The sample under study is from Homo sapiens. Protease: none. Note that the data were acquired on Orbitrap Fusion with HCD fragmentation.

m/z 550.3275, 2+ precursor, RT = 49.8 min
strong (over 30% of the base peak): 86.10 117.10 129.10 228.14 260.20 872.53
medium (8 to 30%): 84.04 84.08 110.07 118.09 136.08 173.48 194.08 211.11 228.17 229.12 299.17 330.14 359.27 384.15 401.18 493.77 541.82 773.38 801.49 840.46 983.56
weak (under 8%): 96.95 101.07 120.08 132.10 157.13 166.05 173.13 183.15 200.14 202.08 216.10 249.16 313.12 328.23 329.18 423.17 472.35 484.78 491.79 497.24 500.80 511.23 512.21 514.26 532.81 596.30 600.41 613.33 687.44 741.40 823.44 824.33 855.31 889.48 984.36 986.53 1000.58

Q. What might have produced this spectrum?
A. VQANSGAIVKL (confident, 99%)

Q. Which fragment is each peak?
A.
84.04: immonium Q-NH3
84.08: immonium K-NH3
86.10: immonium L/I
101.07: immonium Q
132.10: y_1
200.14: a_2
202.08: int(NS)
211.11: b_2-NH3
216.10: int(SGA)
228.14: b_2
228.17: int(VK)
260.20: y_2
299.17: b_3
329.18: int(SGAI)
330.14: int(ANSG)
359.27: y_3
401.18: int(QANS)
472.35: y_4
484.78: b_10^2+
491.79: y_10-H2O^2+
500.80: y_10^2+
541.82: precursor-NH3^2+
600.41: y_6
687.44: y_7
741.40: b_8
801.49: y_8
823.44: b_9-NH3
840.46: b_9
872.53: y_9
983.56: y_10-NH3
1000.58: y_10

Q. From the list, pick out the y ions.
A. y1, y2, y3, y4, y6, y7, y8, y9 and y10.

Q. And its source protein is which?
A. Spectrin alpha chain, non-erythrocytic 1 (SPTAN1, Q13813), residues 92 to 102.